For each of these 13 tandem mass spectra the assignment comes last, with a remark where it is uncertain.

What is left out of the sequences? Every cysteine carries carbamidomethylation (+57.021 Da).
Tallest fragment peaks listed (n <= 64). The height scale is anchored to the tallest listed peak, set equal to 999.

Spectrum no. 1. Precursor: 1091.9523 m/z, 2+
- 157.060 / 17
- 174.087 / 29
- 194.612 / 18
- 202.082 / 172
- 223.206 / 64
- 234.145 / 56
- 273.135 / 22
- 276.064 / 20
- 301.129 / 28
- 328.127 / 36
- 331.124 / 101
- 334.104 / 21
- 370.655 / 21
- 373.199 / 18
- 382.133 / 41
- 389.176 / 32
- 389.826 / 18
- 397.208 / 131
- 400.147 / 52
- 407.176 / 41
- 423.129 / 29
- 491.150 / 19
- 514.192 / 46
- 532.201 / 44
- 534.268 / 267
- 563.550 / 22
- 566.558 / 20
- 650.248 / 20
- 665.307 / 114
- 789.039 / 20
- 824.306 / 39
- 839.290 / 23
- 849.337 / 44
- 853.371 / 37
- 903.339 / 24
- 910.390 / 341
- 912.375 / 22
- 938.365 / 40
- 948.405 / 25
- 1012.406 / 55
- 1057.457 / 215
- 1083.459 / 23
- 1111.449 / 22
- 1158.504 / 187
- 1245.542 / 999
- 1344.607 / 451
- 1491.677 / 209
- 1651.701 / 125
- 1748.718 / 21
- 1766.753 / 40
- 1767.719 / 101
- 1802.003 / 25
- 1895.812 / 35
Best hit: NSSGADCFVSTFGGMMHYSK
Estimated probability: 0.99
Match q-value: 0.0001
Assigned peaks:
- 157.060 / 17 <unknown>
- 174.087 / 29 <a2>
- 194.612 / 18 <unknown>
- 202.082 / 172 <b2>
- 223.206 / 64 <unknown>
- 234.145 / 56 <y2>
- 273.135 / 22 <internal-HY-CO>
- 276.064 / 20 <internal-DC>
- 301.129 / 28 <internal-HY>
- 328.127 / 36 <b4-H2O>
- 331.124 / 101 <internal-SGAD>
- 334.104 / 21 <unknown>
- 370.655 / 21 <unknown>
- 373.199 / 18 <unknown>
- 382.133 / 41 <unknown>
- 389.176 / 32 <unknown>
- 389.826 / 18 <unknown>
- 397.208 / 131 <y3>
- 400.147 / 52 <b5-NH3>
- 407.176 / 41 <internal-CFV>
- 423.129 / 29 <unknown>
- 491.150 / 19 <unknown>
- 514.192 / 46 <b6-H2O>
- 532.201 / 44 <b6>
- 534.268 / 267 <y4>
- 563.550 / 22 <unknown>
- 566.558 / 20 <unknown>
- 650.248 / 20 <unknown>
- 665.307 / 114 <y5>
- 789.039 / 20 <unknown>
- 824.306 / 39 <unknown>
- 839.290 / 23 <b8>
- 849.337 / 44 <unknown>
- 853.371 / 37 <y7>
- 903.339 / 24 <unknown>
- 910.390 / 341 <y8>
- 912.375 / 22 <unknown>
- 938.365 / 40 <b9>
- 948.405 / 25 <unknown>
- 1012.406 / 55 <unknown>
- 1057.457 / 215 <y9>
- 1083.459 / 23 <unknown>
- 1111.449 / 22 <unknown>
- 1158.504 / 187 <y10>
- 1245.542 / 999 <y11>
- 1344.607 / 451 <y12>
- 1491.677 / 209 <y13>
- 1651.701 / 125 <y14>
- 1748.718 / 21 <y15-H2O>
- 1766.753 / 40 <unknown>
- 1767.719 / 101 <unknown>
- 1802.003 / 25 <unknown>
- 1895.812 / 35 <unknown>

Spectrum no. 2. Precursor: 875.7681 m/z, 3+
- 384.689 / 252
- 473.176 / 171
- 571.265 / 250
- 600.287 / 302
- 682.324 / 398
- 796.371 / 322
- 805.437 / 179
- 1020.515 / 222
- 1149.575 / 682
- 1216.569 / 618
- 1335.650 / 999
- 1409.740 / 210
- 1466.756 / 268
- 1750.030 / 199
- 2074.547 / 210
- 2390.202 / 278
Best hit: TREGSQHLSYGFIETNASVDKASK
Estimated probability: 0.90
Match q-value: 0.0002
Assigned peaks:
- 384.689 / 252 <unknown>
- 473.176 / 171 <unknown>
- 571.265 / 250 <b10-H2O 2+>
- 600.287 / 302 <b11-NH3 2+>
- 682.324 / 398 <b12 2+>
- 796.371 / 322 <b7>
- 805.437 / 179 <y8>
- 1020.515 / 222 <y10>
- 1149.575 / 682 <y11>
- 1216.569 / 618 <b11>
- 1335.650 / 999 <unknown>
- 1409.740 / 210 <y13>
- 1466.756 / 268 <y14>
- 1750.030 / 199 <unknown>
- 2074.547 / 210 <unknown>
- 2390.202 / 278 <unknown>

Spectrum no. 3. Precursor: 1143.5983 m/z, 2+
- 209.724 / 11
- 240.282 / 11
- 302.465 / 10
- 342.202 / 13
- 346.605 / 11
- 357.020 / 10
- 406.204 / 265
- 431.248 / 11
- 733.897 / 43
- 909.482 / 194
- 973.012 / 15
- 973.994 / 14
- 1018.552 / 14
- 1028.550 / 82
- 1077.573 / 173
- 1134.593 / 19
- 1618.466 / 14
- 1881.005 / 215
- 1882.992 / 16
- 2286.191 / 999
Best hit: IIDLYSDVIVLRHPMDGSSR
Estimated probability: 0.60
Alternative assignments: something unlisted, 0.40
Assigned peaks:
- 209.724 / 11 <unknown>
- 240.282 / 11 <unknown>
- 302.465 / 10 <unknown>
- 342.202 / 13 <b3>
- 346.605 / 11 <unknown>
- 357.020 / 10 <unknown>
- 406.204 / 265 <y4>
- 431.248 / 11 <unknown>
- 733.897 / 43 <y13 2+>
- 909.482 / 194 <unknown>
- 973.012 / 15 <y17 2+>
- 973.994 / 14 <unknown>
- 1018.552 / 14 <unknown>
- 1028.550 / 82 <unknown>
- 1077.573 / 173 <unknown>
- 1134.593 / 19 <precursor-H2O 2+>
- 1618.466 / 14 <unknown>
- 1881.005 / 215 <b16>
- 1882.992 / 16 <unknown>
- 2286.191 / 999 <precursor>

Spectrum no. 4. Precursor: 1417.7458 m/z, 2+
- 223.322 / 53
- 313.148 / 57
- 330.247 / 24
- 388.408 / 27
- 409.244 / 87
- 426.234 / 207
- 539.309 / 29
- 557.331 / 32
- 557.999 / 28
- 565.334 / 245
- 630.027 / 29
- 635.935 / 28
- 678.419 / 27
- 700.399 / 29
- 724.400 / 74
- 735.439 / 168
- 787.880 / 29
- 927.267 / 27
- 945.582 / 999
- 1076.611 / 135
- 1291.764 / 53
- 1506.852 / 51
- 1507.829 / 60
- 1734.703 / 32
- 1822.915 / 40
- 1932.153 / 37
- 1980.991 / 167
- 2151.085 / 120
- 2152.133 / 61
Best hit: IASATIQGISAEADSETLMPIGIGVYVK
Estimated probability: 0.90
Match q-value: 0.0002
Assigned peaks:
- 223.322 / 53 <unknown>
- 313.148 / 57 <unknown>
- 330.247 / 24 <unknown>
- 388.408 / 27 <unknown>
- 409.244 / 87 <y3>
- 426.234 / 207 <b5-H2O>
- 539.309 / 29 <unknown>
- 557.331 / 32 <b6>
- 557.999 / 28 <unknown>
- 565.334 / 245 <y5>
- 630.027 / 29 <unknown>
- 635.935 / 28 <unknown>
- 678.419 / 27 <y6>
- 700.399 / 29 <unknown>
- 724.400 / 74 <b8-H2O>
- 735.439 / 168 <y7>
- 787.880 / 29 <unknown>
- 927.267 / 27 <unknown>
- 945.582 / 999 <y9>
- 1076.611 / 135 <y10>
- 1291.764 / 53 <unknown>
- 1506.852 / 51 <unknown>
- 1507.829 / 60 <unknown>
- 1734.703 / 32 <unknown>
- 1822.915 / 40 <unknown>
- 1932.153 / 37 <unknown>
- 1980.991 / 167 <unknown>
- 2151.085 / 120 <unknown>
- 2152.133 / 61 <unknown>

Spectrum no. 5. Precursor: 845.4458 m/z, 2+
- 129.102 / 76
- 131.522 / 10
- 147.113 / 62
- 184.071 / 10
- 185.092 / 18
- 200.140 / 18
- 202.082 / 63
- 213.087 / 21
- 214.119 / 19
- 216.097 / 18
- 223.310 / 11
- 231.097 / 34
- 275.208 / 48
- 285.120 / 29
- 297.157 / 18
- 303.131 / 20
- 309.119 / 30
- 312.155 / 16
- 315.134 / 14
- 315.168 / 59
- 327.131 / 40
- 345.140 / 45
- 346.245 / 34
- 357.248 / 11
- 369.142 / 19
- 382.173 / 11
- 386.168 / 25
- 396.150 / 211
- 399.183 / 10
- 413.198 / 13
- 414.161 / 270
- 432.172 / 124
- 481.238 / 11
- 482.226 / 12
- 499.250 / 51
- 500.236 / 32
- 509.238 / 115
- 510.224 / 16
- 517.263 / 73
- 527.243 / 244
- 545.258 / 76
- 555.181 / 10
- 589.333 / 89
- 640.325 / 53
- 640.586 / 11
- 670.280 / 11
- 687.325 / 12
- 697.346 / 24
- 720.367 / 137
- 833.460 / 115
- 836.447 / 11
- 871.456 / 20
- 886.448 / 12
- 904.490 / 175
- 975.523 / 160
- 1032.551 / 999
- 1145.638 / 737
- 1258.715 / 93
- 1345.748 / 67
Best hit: ETNSLLGAAIMNEAKK
Estimated probability: 0.99
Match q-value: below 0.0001
Assigned peaks:
- 129.102 / 76 <y1-H2O>
- 131.522 / 10 <unknown>
- 147.113 / 62 <y1>
- 184.071 / 10 <internal-NS-H2O>
- 185.092 / 18 <unknown>
- 200.140 / 18 <internal-AK>
- 202.082 / 63 <internal-NS>
- 213.087 / 21 <b2-H2O>
- 214.119 / 19 <unknown>
- 216.097 / 18 <internal-TN>
- 223.310 / 11 <unknown>
- 231.097 / 34 <b2>
- 275.208 / 48 <y2>
- 285.120 / 29 <internal-TNS-H2O>
- 297.157 / 18 <internal-NSL-H2O>
- 303.131 / 20 <internal-TNS>
- 309.119 / 30 <unknown>
- 312.155 / 16 <unknown>
- 315.134 / 14 <unknown>
- 315.168 / 59 <internal-NSL>
- 327.131 / 40 <b3-H2O>
- 345.140 / 45 <b3>
- 346.245 / 34 <y3>
- 357.248 / 11 <unknown>
- 369.142 / 19 <unknown>
- 382.173 / 11 <unknown>
- 386.168 / 25 <unknown>
- 396.150 / 211 <unknown>
- 399.183 / 10 <unknown>
- 413.198 / 13 <unknown>
- 414.161 / 270 <b4-H2O>
- 432.172 / 124 <b4>
- 481.238 / 11 <unknown>
- 482.226 / 12 <unknown>
- 499.250 / 51 <unknown>
- 500.236 / 32 <unknown>
- 509.238 / 115 <unknown>
- 510.224 / 16 <unknown>
- 517.263 / 73 <a5>
- 527.243 / 244 <b5-H2O>
- 545.258 / 76 <b5>
- 555.181 / 10 <unknown>
- 589.333 / 89 <y5>
- 640.325 / 53 <b6-H2O>
- 640.586 / 11 <unknown>
- 670.280 / 11 <unknown>
- 687.325 / 12 <unknown>
- 697.346 / 24 <b7-H2O>
- 720.367 / 137 <y6>
- 833.460 / 115 <y7>
- 836.447 / 11 <precursor-H2O 2+>
- 871.456 / 20 <unknown>
- 886.448 / 12 <unknown>
- 904.490 / 175 <y8>
- 975.523 / 160 <y9>
- 1032.551 / 999 <y10>
- 1145.638 / 737 <y11>
- 1258.715 / 93 <y12>
- 1345.748 / 67 <y13>

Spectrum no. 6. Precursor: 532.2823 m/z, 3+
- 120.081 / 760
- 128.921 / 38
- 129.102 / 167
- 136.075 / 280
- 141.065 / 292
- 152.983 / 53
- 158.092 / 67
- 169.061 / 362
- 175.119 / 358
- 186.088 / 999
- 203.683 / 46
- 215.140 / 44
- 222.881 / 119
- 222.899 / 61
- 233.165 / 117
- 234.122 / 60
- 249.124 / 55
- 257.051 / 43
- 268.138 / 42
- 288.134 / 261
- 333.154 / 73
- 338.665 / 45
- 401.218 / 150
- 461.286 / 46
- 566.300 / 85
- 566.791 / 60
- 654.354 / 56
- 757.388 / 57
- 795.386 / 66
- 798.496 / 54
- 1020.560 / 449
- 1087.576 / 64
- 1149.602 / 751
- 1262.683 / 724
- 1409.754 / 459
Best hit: ANFLEFVEGKRER
Estimated probability: 0.90
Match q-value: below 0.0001
Assigned peaks:
- 120.081 / 760 <Imm-F>
- 128.921 / 38 <unknown>
- 129.102 / 167 <unknown>
- 136.075 / 280 <unknown>
- 141.065 / 292 <unknown>
- 152.983 / 53 <unknown>
- 158.092 / 67 <a2>
- 169.061 / 362 <b2-NH3>
- 175.119 / 358 <y1>
- 186.088 / 999 <b2>
- 203.683 / 46 <unknown>
- 215.140 / 44 <unknown>
- 222.881 / 119 <unknown>
- 222.899 / 61 <unknown>
- 233.165 / 117 <unknown>
- 234.122 / 60 <unknown>
- 249.124 / 55 <unknown>
- 257.051 / 43 <unknown>
- 268.138 / 42 <unknown>
- 288.134 / 261 <unknown>
- 333.154 / 73 <b3>
- 338.665 / 45 <unknown>
- 401.218 / 150 <unknown>
- 461.286 / 46 <unknown>
- 566.300 / 85 <y9-H2O 2+>
- 566.791 / 60 <y9-NH3 2+>
- 654.354 / 56 <unknown>
- 757.388 / 57 <unknown>
- 795.386 / 66 <unknown>
- 798.496 / 54 <unknown>
- 1020.560 / 449 <y8>
- 1087.576 / 64 <unknown>
- 1149.602 / 751 <y9>
- 1262.683 / 724 <y10>
- 1409.754 / 459 <y11>

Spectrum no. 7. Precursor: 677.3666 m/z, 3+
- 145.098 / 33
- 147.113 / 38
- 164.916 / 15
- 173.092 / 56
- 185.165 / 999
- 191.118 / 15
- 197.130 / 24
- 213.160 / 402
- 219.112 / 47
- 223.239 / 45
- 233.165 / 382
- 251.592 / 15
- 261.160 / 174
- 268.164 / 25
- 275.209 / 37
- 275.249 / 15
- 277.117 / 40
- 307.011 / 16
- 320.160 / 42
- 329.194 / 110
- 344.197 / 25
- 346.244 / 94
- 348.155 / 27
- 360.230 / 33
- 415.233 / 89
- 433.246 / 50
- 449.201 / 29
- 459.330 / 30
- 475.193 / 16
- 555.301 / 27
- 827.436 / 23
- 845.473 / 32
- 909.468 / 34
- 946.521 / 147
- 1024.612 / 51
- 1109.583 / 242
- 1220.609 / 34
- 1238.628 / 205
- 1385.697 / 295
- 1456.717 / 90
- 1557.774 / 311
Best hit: VIFITAFEYTQEEIAKK
Estimated probability: 0.99
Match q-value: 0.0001
Assigned peaks:
- 145.098 / 33 <internal-TA-CO>
- 147.113 / 38 <y1>
- 164.916 / 15 <unknown>
- 173.092 / 56 <internal-TA>
- 185.165 / 999 <a2>
- 191.118 / 15 <internal-AF-CO>
- 197.130 / 24 <unknown>
- 213.160 / 402 <b2>
- 219.112 / 47 <internal-AF>
- 223.239 / 45 <unknown>
- 233.165 / 382 <internal-IF-CO>
- 251.592 / 15 <unknown>
- 261.160 / 174 <internal-IF>
- 268.164 / 25 <unknown>
- 275.209 / 37 <y2>
- 275.249 / 15 <unknown>
- 277.117 / 40 <internal-FE>
- 307.011 / 16 <unknown>
- 320.160 / 42 <internal-TAF>
- 329.194 / 110 <unknown>
- 344.197 / 25 <unknown>
- 346.244 / 94 <y3>
- 348.155 / 27 <internal-AFE>
- 360.230 / 33 <b3>
- 415.233 / 89 <unknown>
- 433.246 / 50 <internal-FITA>
- 449.201 / 29 <internal-TAFE>
- 459.330 / 30 <y4>
- 475.193 / 16 <unknown>
- 555.301 / 27 <y9 2+>
- 827.436 / 23 <unknown>
- 845.473 / 32 <y7>
- 909.468 / 34 <y15 2+>
- 946.521 / 147 <y8>
- 1024.612 / 51 <unknown>
- 1109.583 / 242 <y9>
- 1220.609 / 34 <y10-H2O>
- 1238.628 / 205 <y10>
- 1385.697 / 295 <y11>
- 1456.717 / 90 <y12>
- 1557.774 / 311 <y13>

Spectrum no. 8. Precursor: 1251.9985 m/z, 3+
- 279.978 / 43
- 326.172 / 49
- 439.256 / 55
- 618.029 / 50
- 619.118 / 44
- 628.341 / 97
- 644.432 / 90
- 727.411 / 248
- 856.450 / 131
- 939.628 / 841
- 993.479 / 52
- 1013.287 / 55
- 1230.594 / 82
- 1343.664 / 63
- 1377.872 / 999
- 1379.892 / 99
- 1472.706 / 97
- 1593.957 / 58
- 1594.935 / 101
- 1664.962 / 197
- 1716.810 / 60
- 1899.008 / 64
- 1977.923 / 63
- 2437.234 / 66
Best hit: SRGEVVVEGTESLEGGEFNLADTPDLLPVVSILALK
Estimated probability: 0.90
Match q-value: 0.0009
Assigned peaks:
- 279.978 / 43 <unknown>
- 326.172 / 49 <internal-PDL>
- 439.256 / 55 <internal-PDLL>
- 618.029 / 50 <unknown>
- 619.118 / 44 <unknown>
- 628.341 / 97 <b6>
- 644.432 / 90 <y6>
- 727.411 / 248 <b7>
- 856.450 / 131 <b8>
- 939.628 / 841 <y9>
- 993.479 / 52 <unknown>
- 1013.287 / 55 <unknown>
- 1230.594 / 82 <b12>
- 1343.664 / 63 <b13>
- 1377.872 / 999 <y13>
- 1379.892 / 99 <unknown>
- 1472.706 / 97 <b14>
- 1593.957 / 58 <y15>
- 1594.935 / 101 <unknown>
- 1664.962 / 197 <y16>
- 1716.810 / 60 <unknown>
- 1899.008 / 64 <unknown>
- 1977.923 / 63 <unknown>
- 2437.234 / 66 <unknown>

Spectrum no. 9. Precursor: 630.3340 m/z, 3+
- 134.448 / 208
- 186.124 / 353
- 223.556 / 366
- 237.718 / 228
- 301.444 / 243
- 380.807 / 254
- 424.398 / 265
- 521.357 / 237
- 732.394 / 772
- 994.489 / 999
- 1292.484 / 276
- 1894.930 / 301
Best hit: GKKPDQQIFDDINSRK
Estimated probability: 0.60
Alternative assignments: something unlisted, 0.40
Assigned peaks:
- 134.448 / 208 <unknown>
- 186.124 / 353 <b2>
- 223.556 / 366 <unknown>
- 237.718 / 228 <unknown>
- 301.444 / 243 <unknown>
- 380.807 / 254 <unknown>
- 424.398 / 265 <unknown>
- 521.357 / 237 <unknown>
- 732.394 / 772 <y6>
- 994.489 / 999 <y8>
- 1292.484 / 276 <unknown>
- 1894.930 / 301 <unknown>

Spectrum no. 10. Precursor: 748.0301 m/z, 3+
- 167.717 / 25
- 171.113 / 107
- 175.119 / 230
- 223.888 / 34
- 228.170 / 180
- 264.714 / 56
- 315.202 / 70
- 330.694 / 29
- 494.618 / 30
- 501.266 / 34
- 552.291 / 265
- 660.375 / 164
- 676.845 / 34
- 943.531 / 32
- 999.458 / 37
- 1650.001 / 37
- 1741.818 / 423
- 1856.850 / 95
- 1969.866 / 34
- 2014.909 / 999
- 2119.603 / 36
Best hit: VKSADGTMSFDNTLDSRIER
Estimated probability: 0.90
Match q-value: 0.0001
Assigned peaks:
- 167.717 / 25 <unknown>
- 171.113 / 107 <unknown>
- 175.119 / 230 <y1>
- 223.888 / 34 <unknown>
- 228.170 / 180 <b2>
- 264.714 / 56 <unknown>
- 315.202 / 70 <b3>
- 330.694 / 29 <y5 2+>
- 494.618 / 30 <unknown>
- 501.266 / 34 <b5>
- 552.291 / 265 <y9 2+>
- 660.375 / 164 <y5>
- 676.845 / 34 <unknown>
- 943.531 / 32 <unknown>
- 999.458 / 37 <y18-NH3 2+>
- 1650.001 / 37 <unknown>
- 1741.818 / 423 <y15>
- 1856.850 / 95 <y16>
- 1969.866 / 34 <unknown>
- 2014.909 / 999 <y18>
- 2119.603 / 36 <unknown>

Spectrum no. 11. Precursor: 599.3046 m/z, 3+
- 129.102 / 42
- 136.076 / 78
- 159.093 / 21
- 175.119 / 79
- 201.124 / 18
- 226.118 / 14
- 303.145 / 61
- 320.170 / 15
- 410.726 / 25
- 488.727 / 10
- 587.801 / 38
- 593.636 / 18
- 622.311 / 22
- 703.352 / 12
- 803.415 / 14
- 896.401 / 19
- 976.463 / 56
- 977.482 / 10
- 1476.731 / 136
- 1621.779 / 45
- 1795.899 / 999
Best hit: YRASVSRPQEWFNR
Estimated probability: 0.90
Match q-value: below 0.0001
Assigned peaks:
- 129.102 / 42 <unknown>
- 136.076 / 78 <Imm-Y>
- 159.093 / 21 <Imm-W>
- 175.119 / 79 <y1>
- 201.124 / 18 <unknown>
- 226.118 / 14 <unknown>
- 303.145 / 61 <b2-NH3>
- 320.170 / 15 <b2>
- 410.726 / 25 <b7 2+>
- 488.727 / 10 <y7 2+>
- 587.801 / 38 <b10 2+>
- 593.636 / 18 <precursor-NH3 3+>
- 622.311 / 22 <y4>
- 703.352 / 12 <y11 2+>
- 803.415 / 14 <b7-NH3>
- 896.401 / 19 <unknown>
- 976.463 / 56 <y7>
- 977.482 / 10 <unknown>
- 1476.731 / 136 <y12>
- 1621.779 / 45 <b13>
- 1795.899 / 999 <precursor>

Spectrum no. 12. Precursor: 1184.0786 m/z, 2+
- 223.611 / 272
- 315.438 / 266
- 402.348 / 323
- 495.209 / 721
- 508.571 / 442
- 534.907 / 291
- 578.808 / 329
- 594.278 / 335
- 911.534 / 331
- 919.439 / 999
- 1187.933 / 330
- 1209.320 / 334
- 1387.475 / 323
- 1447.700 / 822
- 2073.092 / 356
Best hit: LGNMVEYLAQNSKPDIVCMGK
Estimated probability: 0.60
Alternative assignments: something unlisted, 0.40
Assigned peaks:
- 223.611 / 272 <unknown>
- 315.438 / 266 <unknown>
- 402.348 / 323 <unknown>
- 495.209 / 721 <y4>
- 508.571 / 442 <unknown>
- 534.907 / 291 <unknown>
- 578.808 / 329 <unknown>
- 594.278 / 335 <y5>
- 911.534 / 331 <unknown>
- 919.439 / 999 <y8>
- 1187.933 / 330 <unknown>
- 1209.320 / 334 <unknown>
- 1387.475 / 323 <unknown>
- 1447.700 / 822 <y13>
- 2073.092 / 356 <unknown>

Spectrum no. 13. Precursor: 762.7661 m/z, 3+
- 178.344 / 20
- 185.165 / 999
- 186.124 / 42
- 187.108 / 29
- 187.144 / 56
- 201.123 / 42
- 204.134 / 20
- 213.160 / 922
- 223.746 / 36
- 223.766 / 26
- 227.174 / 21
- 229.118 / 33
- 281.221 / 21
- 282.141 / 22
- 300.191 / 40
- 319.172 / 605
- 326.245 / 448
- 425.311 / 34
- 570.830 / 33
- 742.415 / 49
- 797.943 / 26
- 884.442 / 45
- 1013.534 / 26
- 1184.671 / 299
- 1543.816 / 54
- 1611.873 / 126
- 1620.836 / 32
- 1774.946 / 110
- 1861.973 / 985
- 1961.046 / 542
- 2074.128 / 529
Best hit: VILVSYQALDTPGRLLLDGSR
Estimated probability: 0.90
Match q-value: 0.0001
Assigned peaks:
- 178.344 / 20 <unknown>
- 185.165 / 999 <a2>
- 186.124 / 42 <unknown>
- 187.108 / 29 <internal-VS>
- 187.144 / 56 <unknown>
- 201.123 / 42 <internal-LD-CO>
- 204.134 / 20 <unknown>
- 213.160 / 922 <b2>
- 223.746 / 36 <unknown>
- 223.766 / 26 <unknown>
- 227.174 / 21 <internal-IL>
- 229.118 / 33 <internal-LD>
- 281.221 / 21 <unknown>
- 282.141 / 22 <unknown>
- 300.191 / 40 <internal-LVS>
- 319.172 / 605 <y3>
- 326.245 / 448 <b3>
- 425.311 / 34 <b4>
- 570.830 / 33 <unknown>
- 742.415 / 49 <y14 2+>
- 797.943 / 26 <unknown>
- 884.442 / 45 <unknown>
- 1013.534 / 26 <unknown>
- 1184.671 / 299 <y11>
- 1543.816 / 54 <unknown>
- 1611.873 / 126 <y15>
- 1620.836 / 32 <unknown>
- 1774.946 / 110 <y16>
- 1861.973 / 985 <y17>
- 1961.046 / 542 <y18>
- 2074.128 / 529 <y19>

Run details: Sample species: Nitrososphaera viennensis EN76. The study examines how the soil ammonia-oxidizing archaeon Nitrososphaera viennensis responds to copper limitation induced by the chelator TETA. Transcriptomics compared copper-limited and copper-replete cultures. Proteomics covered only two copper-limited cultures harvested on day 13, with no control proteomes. Digested with trypsin. What were the spectra measured on? Q Exactive Plus. Charge deconvolution was applied to those fragments whose charge was readable.